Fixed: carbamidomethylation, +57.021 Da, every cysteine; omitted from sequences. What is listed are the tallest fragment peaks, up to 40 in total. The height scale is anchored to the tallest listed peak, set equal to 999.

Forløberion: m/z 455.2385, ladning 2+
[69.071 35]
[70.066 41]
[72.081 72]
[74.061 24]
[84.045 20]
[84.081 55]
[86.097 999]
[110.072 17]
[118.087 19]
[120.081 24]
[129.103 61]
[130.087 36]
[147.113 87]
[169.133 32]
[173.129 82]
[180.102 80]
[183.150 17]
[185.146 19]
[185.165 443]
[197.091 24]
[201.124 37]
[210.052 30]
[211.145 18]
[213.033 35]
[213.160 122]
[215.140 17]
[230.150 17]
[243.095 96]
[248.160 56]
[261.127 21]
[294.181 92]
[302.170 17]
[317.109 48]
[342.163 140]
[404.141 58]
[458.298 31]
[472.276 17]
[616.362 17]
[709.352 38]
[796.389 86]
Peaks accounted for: y1 +K (147.113) | y2 +F (294.181) | y6 (709.352) | y7 +S (796.389) | b2 +IS (201.124) | y1-H2O (129.103) | y1-NH3 (130.087) | a2 (173.129) | int SND (317.109) | int SSND (404.141) | Imm-V (72.081) | Imm-K-NH3 (84.081) | Imm-L/I (86.097) | Imm-F (120.081)
Peptide candidates:
1) ISSNDVFK (tentative)
Neutral mass: 908.462 Da

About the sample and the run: The study covers Caenorhabditis elegans and Homo sapiens. Proteolytic enzyme: trypsin. Spectra were recorded on Q Exactive HF using HCD fragmentation.